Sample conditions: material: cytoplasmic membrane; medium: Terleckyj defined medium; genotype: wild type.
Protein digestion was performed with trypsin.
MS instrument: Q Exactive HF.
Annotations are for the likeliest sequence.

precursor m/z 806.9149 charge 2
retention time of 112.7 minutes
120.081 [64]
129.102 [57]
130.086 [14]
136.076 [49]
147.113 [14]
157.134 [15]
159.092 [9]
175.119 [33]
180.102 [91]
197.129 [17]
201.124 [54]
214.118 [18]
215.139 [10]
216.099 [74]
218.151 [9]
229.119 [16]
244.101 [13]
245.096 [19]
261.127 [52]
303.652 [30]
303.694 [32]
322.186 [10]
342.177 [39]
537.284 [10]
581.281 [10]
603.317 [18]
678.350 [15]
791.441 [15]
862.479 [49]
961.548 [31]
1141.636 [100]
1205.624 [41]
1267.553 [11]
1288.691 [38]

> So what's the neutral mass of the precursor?
Using (m/z − 1.00728) × 2, the mass is 1611.815 Da.

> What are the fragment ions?
1141.636 [y10-CH4SO]; 120.081 [imm(F)]; 261.127 [b2]; 862.479 [y7]; 1205.624 [y10]; 175.119 [y1]; 961.548 [y8]; 603.317 [y10²⁺]; 197.129 [b2-CH4SO]; 678.350 [y5]; 791.441 [y6]; 322.186 [y2]

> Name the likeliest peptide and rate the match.
IM(ox)FPM(ox)VALLNEFR (firm, 99%)

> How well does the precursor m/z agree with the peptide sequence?
The calculated m/z comes out at 806.9149, for an error of 0.0 ppm.

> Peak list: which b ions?
b2.

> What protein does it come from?
Phosphoenolpyruvate-protein phosphotransferase (ptsI, P45595), residues 392 to 404.